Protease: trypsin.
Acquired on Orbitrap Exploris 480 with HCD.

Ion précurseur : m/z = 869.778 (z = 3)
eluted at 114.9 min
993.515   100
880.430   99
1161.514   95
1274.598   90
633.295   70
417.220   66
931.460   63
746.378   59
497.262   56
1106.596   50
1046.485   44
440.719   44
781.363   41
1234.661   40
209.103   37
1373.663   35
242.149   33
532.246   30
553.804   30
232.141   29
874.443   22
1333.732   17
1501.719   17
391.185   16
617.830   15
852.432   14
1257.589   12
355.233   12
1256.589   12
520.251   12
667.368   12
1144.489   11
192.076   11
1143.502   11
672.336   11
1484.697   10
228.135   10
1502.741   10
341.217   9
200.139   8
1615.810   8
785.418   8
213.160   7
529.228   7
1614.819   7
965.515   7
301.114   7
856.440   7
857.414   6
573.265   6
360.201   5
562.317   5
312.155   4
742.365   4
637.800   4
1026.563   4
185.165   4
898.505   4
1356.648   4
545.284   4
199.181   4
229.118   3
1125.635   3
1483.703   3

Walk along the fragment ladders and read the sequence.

The precursor ion at m/z 869.778 carries charge 3+, so its neutral mass is 2606.312 Da.

y series from the C-terminal end, starting value H2O + H+ (19.018):
y2 232.141: +213.123 = tentatively G + R, or N + V, order unknown
y3 360.201: +128.060 = Q
y4 417.220: +57.019 = G
y5 532.246: +115.026 = D
y6 633.295: +101.049 = T
y7 746.378: +113.083 = L/I
y8 874.443: +128.065 = Q
y9 931.460: +57.017 = G
y10 1046.485: +115.025 = D
y11 1161.514: +115.029 = D
y12 1274.598: +113.084 = L/I
y13 1373.663: +99.065 = V
y14 1501.719: +128.056 = Q
y15 1614.819: +113.100 = L/I
Step from the last y ion to MH+: 992.50 = a gap that this step does not resolve

b-ion ladder, read starting at the N-terminus, from a single proton (1.007):
b2 209.103: +208.096 = tentatively A + H, order unknown
b 520.251: +311.148 = a gap that this step does not resolve
b 781.363: +261.112 = tentatively F + N, order unknown
b 880.430: +99.067 = V
b 993.515: +113.085 = L/I
b 1106.596: +113.081 = L/I
b 1234.661: +128.065 = Q
b 1333.732: +99.071 = V

Combined: {208.096}{311.148}{261.112}VLLQVLDDGQLTDGQ{213.123}. These steps give only the mass of each gap. Mass does not tell L from I, so L stands for either.

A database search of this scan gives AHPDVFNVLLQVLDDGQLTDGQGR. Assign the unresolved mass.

208.096 Da is AH, whose residues add up to 208.096.
311.148 Da is PDV, whose residues add up to 311.148.
261.112 Da is FN, whose residues add up to 261.111.
213.123 Da is GR, whose residues add up to 213.123.
Its calculated mass is 2606.309 Da, and the precursor gives 2606.312.

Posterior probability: 99%
Explained peaks:
ion	m/z
int(VL-28)	185.165
int(QV-28)	200.139
b(2)	209.103
int(VL)	213.160
int(QV)	228.135
int(LD)	229.118
y(2)	232.141
int(LQ)	242.149
int(DGQ)	301.114
int(PDV)	312.155
int(LQV)	341.217
int(LLQ)	355.233
y(3)	360.201
b(7)^2+	391.185
y(4)	417.220
b(8)^2+	440.719
b(9)^2+	497.262
b(5)	520.251
y(5)	532.246
b(10)^2+	553.804
int(PDVFN)	573.265
b(11)^2+	617.830
y(6)	633.295
y(12)^2+	637.800
b(12)^2+	667.368
int(PDVFNV)	672.336
y(14)-18^2+	742.365
y(7)	746.378
b(7)	781.363
a(8)	852.432
y(8)-17	857.414
y(8)	874.443
b(8)	880.430
y(9)	931.460
a(9)	965.515
b(9)	993.515
y(10)	1046.485
b(10)	1106.596
y(11)-18	1143.502
y(11)-17	1144.489
y(11)	1161.514
b(11)	1234.661
y(12)-18	1256.589
y(12)-18 iso1	1257.589
y(12)	1274.598
b(12)	1333.732
y(13)-17	1356.648
y(13)	1373.663
y(14)-18	1483.703
y(14)-17	1484.697
y(14)	1501.719
y(15)	1614.819
y(15) iso1	1615.810